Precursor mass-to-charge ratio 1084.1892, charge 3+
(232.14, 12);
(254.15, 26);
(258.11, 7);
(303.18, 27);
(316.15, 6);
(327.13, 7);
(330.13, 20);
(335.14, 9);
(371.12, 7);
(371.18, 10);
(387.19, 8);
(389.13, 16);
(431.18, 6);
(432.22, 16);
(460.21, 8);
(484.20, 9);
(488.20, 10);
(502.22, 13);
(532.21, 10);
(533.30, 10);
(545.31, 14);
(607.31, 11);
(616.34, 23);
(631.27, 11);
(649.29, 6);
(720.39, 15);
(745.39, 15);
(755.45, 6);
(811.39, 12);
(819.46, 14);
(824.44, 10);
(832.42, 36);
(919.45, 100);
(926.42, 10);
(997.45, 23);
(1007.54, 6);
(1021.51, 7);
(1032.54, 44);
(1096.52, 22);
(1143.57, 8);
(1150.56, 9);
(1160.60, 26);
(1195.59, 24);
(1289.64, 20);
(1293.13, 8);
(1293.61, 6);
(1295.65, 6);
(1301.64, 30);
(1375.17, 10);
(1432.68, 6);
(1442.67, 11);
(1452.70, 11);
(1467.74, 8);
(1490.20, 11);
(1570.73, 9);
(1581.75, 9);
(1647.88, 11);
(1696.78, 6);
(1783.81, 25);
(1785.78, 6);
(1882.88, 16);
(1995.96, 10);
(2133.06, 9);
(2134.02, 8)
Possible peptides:
1) ATVDDFPLC(+57.02)VHLVSDEYEQLSSEALEAGR, probability 90%
Modified residues: carbamidomethylation on C9
Calculated mass: 3249.5136 Da
Explained intensity: 68%
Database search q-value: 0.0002
Species: Bombyx mori
Ions assigned:
ion	m/z
y_2	232.14
b_3-H2O	254.15
internal EQ	258.11
y_3	303.18
internal TVD	316.15
internal VDD	330.13
internal PLC(+57.02)	371.18
b_4	387.19
internal TVDD	431.18
y_4	432.22
b_5-H2O	484.20
b_5	502.22
y_5	545.31
internal PLC(+57.02)VH	607.31
y_6	616.34
b_6-H2O	631.27
b_6	649.29
internal PLC(+57.02)VHL	720.39
y_7	745.39
y_8	832.42
y_9	919.45
y_10	1032.54
y_11-NH3	1143.57
y_11	1160.60
y_12	1289.64
y_23++	1301.64
y_24++	1375.17
y_25++	1432.68
y_13	1452.70
b_13	1467.74
y_26++	1490.20
y_14	1581.75
y_15	1696.78
y_16	1783.81
y_17	1882.88
y_18	1995.96

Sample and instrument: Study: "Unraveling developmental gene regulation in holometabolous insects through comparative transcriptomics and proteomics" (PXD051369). Biological source: Bombyx mori. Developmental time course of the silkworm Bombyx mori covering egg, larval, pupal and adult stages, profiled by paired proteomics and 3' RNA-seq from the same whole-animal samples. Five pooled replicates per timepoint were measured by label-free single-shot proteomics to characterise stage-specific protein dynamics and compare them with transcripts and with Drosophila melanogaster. Sample details: material: whole animal; time: pupa, day 3 post-pupation; stage: pupa. The digest was prepared with trypsin. Instrument = Orbitrap Exploris 480; fragmentation = HCD.